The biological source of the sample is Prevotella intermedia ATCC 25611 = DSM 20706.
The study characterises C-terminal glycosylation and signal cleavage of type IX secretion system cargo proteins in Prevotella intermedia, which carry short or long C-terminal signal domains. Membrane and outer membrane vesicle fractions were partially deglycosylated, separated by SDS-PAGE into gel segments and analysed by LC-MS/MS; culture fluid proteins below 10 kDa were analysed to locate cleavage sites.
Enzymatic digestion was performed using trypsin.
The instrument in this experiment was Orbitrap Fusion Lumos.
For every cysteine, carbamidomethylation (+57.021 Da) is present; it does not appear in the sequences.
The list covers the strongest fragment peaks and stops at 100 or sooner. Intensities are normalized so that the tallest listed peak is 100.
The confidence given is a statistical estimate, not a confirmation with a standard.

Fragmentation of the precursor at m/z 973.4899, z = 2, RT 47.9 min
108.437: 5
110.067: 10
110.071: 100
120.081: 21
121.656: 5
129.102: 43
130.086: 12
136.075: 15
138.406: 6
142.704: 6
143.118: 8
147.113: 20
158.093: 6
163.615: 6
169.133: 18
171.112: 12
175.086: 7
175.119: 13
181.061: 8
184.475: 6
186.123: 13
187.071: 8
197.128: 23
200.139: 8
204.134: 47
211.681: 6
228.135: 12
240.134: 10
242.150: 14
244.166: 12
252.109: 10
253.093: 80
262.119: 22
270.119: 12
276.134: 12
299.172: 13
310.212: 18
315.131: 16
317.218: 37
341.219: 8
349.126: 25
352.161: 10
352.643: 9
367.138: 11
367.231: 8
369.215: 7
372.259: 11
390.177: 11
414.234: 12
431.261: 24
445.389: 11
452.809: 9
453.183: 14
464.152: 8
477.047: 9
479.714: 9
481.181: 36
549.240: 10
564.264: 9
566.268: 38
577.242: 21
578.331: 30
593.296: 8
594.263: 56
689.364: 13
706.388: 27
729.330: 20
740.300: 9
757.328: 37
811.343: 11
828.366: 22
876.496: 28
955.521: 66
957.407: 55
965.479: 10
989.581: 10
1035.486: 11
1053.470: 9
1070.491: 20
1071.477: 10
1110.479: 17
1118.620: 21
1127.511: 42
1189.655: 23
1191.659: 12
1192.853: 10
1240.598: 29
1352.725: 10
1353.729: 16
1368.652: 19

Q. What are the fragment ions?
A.
147.11  y1 +K
204.13  y2 +G
317.22  y3 +L
431.26  y4 +N
578.33  y5 +F
706.39  y6 +Q
876.50  y8 +GL
989.58  y9 +L
1118.62  y10 +E
1189.66  y11 +A
1352.73  y12 +Y
253.09  b2 +HD
367.14  b3 +N
481.18  b4 +N
594.26  b5 +L
757.33  b6 +Y
828.37  b7 +A
957.41  b8 +E
1070.49  b9 +L
1127.51  b10 +G
564.26  b10++
1240.60  b11 +L
1368.65  b12 +Q
129.10  y1-H2O
130.09  y1-NH3
186.12  y2-H2O
414.23  y4-NH3
689.36  y6-NH3
349.13  b3-H2O
464.15  b4-NH3
577.24  b5-NH3
740.30  b6-NH3
811.34  b7-NH3
1053.47  b9-NH3
1110.48  b10-NH3
453.18  a4
566.27  a5
729.33  a6
143.12  internal LG-CO
171.11  internal LG
200.14  internal NL-CO
228.14  internal NL
242.15  internal LQ
262.12  internal FN
276.13  internal QF
299.17  internal GLQ
390.18  internal QFN
110.07  imm H
120.08  imm F
136.08  imm Y
1353.73  y12 13C

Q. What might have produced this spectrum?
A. HDNNLYAELGLQFNLGK
ID confidence: almost certain